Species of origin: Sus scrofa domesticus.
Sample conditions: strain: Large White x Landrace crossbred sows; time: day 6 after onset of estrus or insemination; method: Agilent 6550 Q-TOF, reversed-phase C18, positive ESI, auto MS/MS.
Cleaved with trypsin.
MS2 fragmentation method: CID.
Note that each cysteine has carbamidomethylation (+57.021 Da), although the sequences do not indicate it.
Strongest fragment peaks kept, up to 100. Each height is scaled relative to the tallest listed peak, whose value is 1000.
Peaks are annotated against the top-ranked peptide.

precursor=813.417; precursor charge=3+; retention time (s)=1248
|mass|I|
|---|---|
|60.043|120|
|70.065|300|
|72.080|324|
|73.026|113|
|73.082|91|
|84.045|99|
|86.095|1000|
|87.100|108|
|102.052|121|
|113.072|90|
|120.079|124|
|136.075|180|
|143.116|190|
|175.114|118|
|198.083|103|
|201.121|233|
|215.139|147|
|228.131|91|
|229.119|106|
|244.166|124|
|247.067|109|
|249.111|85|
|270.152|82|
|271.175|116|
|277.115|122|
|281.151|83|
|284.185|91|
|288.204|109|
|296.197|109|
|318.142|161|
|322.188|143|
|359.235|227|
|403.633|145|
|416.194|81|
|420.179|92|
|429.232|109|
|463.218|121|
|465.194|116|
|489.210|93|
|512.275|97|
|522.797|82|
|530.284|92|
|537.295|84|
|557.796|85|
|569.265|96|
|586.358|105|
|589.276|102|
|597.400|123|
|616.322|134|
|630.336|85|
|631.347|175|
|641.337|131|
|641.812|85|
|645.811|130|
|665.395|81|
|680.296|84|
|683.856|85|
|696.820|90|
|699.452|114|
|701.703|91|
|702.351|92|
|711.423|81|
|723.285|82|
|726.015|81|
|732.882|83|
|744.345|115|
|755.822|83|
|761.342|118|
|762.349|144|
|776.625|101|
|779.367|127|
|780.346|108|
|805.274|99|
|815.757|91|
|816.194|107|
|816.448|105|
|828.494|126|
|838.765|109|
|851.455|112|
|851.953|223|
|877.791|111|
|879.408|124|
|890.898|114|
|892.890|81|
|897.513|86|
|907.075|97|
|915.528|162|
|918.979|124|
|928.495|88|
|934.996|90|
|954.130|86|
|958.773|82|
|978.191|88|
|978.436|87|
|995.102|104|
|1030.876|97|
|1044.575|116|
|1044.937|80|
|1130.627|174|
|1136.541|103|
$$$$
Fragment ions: y2 +LR = 288.204, y3 +A = 359.235, y5 +NL = 586.358, y6 +I = 699.452, y7 +E = 828.494, y8 +S = 915.528, y10 +SQ = 1130.627, y19^3+ = 701.703, b4 = 465.194, b6 +SQ = 680.296, b7 +V = 779.367, y2-17 = 271.175, y8-18 = 897.513, y17-18^2+ = 934.996, b3-18 = 318.142, b7-18 = 761.342, a1 = 60.043, internal-VSEI = 429.232, imm V = 72.080, imm E-18 = 84.045, imm L/I = 86.095, imm F = 120.079, imm L/I isotope = 87.100
Top candidate: STFESQVSEISISQSEINLALR (0.90)
Modified residues: none | Elemental formula: C104H172N28O39 | Calculated monoisotopic mass: 2437.2336 Da | Explained intensity: 31% | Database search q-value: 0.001 | Observed mass: 2437.229 Da | Order not shown by the fragments: S1-F3, S5-Q6, S8-I12, S13-Q14, N18-L19, L21-R22